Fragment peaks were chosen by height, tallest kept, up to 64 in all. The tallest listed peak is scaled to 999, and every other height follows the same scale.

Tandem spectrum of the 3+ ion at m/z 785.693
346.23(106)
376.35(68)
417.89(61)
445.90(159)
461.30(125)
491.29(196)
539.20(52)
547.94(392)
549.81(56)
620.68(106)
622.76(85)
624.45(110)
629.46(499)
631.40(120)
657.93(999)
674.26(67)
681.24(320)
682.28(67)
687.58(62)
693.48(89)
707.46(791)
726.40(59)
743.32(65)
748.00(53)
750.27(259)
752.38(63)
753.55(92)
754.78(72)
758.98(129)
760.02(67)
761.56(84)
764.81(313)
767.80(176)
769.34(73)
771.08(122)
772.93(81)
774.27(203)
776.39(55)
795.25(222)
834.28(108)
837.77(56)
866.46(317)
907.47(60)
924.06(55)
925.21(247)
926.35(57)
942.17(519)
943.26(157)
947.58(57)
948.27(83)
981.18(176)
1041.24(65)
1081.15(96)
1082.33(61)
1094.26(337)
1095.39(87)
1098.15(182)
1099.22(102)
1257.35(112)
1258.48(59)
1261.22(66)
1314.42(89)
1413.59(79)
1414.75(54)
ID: [TMT6plex]-SENNC[Carbamidomethyl]FLYGVFNGYDGNR - near certain
Mods: a TMT 6/10/11-plex tag on the N-terminus and carbamidomethylation on C5 | Calculated monoisotopic mass: 2354.0589 Da | Explained intensity: 63% | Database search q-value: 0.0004 | Taxon: Homo sapiens | Measured neutral mass: 2354.057 Da | Stretches of unproven order: S1-E2, G16-R18
Peak assignments:
346.23(106) = y3
376.35(68) = n/a
417.89(61) = n/a
445.90(159) = b2
461.30(125) = n/a
491.29(196) = b6^2
539.20(52) = n/a
547.94(392) = n/a
549.81(56) = y10^2
620.68(106) = n/a
622.76(85) = n/a
624.45(110) = n/a
629.46(499) = n/a
631.40(120) = y11^2
657.93(999) = b9^2
674.26(67) = b4
681.24(320) = y6
682.28(67) = y6 iso1
687.58(62) = y12^2
693.48(89) = n/a
707.46(791) = b10^2
726.40(59) = n/a
743.32(65) = n/a
748.00(53) = n/a
750.27(259) = n/a
752.38(63) = y13-H2O^2
753.55(92) = n/a
754.78(72) = n/a
758.98(129) = n/a
760.02(67) = n/a
761.56(84) = y13^2
764.81(313) = n/a
767.80(176) = n/a
769.34(73) = n/a
771.08(122) = n/a
772.93(81) = n/a
774.27(203) = n/a
776.39(55) = n/a
795.25(222) = y7
834.28(108) = b5
837.77(56) = b12^2
866.46(317) = b13^2
907.47(60) = n/a
924.06(55) = y8-H2O
925.21(247) = y8-NH3
926.35(57) = y8-NH3 iso1
942.17(519) = y8
943.26(157) = y8 iso1
947.58(57) = n/a
948.27(83) = b14^2
981.18(176) = b6
1041.24(65) = y9
1081.15(96) = n/a
1082.33(61) = n/a
1094.26(337) = b7
1095.39(87) = b7 iso1
1098.15(182) = y10
1099.22(102) = y10 iso1
1257.35(112) = b8
1258.48(59) = b8 iso1
1261.22(66) = y11
1314.42(89) = b9
1413.59(79) = b10
1414.75(54) = b10 iso1

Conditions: Species: Homo sapiens. Experimental condition: run type: fraction series; material: hiPSC-derived pancreatic endocrine cells and adult pancreatic islets (mixed in TMT pool); extract: basic pH reversed-phase peptide fraction. Digestion: trypsin. Data were collected with CID fragmentation on Orbitrap Fusion. MS2 resolution: low (0.5 m/z tolerance).